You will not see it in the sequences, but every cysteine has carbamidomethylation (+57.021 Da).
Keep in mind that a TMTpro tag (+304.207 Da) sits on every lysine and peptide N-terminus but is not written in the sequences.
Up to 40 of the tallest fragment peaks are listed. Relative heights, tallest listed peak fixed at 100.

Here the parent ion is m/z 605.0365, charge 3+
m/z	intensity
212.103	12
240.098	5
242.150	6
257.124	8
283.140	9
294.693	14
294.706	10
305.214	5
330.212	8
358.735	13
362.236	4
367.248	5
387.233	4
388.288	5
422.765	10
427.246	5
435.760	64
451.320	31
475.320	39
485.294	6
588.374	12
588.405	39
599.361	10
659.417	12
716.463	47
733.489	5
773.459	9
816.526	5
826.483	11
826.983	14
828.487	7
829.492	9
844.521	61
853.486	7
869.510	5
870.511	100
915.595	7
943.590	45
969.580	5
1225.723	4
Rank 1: GLLQQVPNAHK
Estimated confidence: 0.99
Not ruled out: none
Formula: C69[13C]14H139N19[15N]4O21
Monoisotopic mass: 1812.0867 Da
Precursor mass error: +0.5 ppm
Explained intensity: 85%
Cleavages seen: 10 of 10
Protein's organism: Mus musculus
Precursor neutral mass: 1812.088 Da
Annotation: y1 +K = 451.320; y2 +H = 588.374; y2^2+ = 294.693; y3 +A = 659.417; y3^2+ = 330.212; y4 +N = 773.459; y4^2+ = 387.233; y5 +P = 870.511; y5^2+ = 435.760; y6 +V = 969.580; y6^2+ = 485.294; b1 +G = 362.236; b2 +L = 475.320; b3 +L = 588.405; b4 +Q = 716.463; b5 +Q = 844.521; b6 +V = 943.590; b9 +PNA = 1225.723; y5-NH3 = 853.486; y5-NH3^2+ = 427.246; a5 = 816.526; a6 = 915.595; prec-NH3^3+ = 599.361; internal-PN = 212.103; internal-LQ = 242.150; internal-QQ = 257.124; internal-PNA = 283.140; whole tag = 305.214

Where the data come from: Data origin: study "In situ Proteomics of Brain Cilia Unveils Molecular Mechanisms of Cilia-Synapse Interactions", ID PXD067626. This sample is of Mus musculus origin. Sample details: extract: streptavidin-enriched biotinylated proteins; fraction: fraction 10. The proteins had been digested by trypsin. Frag. method: HCD.